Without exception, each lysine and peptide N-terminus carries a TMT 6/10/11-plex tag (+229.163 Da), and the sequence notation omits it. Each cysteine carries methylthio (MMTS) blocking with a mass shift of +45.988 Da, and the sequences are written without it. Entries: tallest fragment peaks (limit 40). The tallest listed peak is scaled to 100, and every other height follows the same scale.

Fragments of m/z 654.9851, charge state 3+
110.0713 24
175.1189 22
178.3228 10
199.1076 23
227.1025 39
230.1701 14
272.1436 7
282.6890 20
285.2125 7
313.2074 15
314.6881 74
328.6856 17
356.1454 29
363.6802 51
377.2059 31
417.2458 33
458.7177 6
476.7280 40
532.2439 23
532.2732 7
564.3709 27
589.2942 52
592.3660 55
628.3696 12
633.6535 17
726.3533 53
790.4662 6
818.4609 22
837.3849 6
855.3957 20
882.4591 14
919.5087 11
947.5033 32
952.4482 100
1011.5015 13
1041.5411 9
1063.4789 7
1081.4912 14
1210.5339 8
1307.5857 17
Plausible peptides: {"M(ox)PS(-h2o)IPEEPEHGDLER": "85%"}
PTMs: oxidation on M1 and dehydration on S3
Molecular formula: C81[13C]4H132N21[15N]O29S
Monoisotopic mass: 1961.9356 Da
Share of listed intensity explained: 77%
Bonds covered: 11 of 14
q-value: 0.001
Fragment assignments: imm(H) 110.07; y1 175.12; PE-CO internal 199.11; PE internal 227.10; whole tag 230.17; PEE internal 356.15; y6²⁺ 363.68; b1 377.21; y3 417.25; y8²⁺ 476.73; y9-H2O²⁺ 532.24; y4 532.27; y5 589.29; b4-CH4SO 592.37; precursor-CH4SO³⁺ 633.65; y6 726.35; b6-CH4SO 818.46; y7-H2O 837.38; y7 855.40; b6 882.46; b7-CH4SO 947.50; y8 952.45; b7 1011.50; y9-H2O 1063.48; y9 1081.49; y10 1210.53; y11 1307.59

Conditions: The sample under study is from Mus musculus. Conditions of this sample: strain: C57BL/6J; material: quadriceps muscle; extract: TiO2 phosphopeptide enrichment (acetyl-lysine flow-through); sex: male; mixed groups: young, aged, aged + Corylin, pooled reference. Protein cleavage by trypsin. These spectra were measured on Orbitrap Fusion Lumos.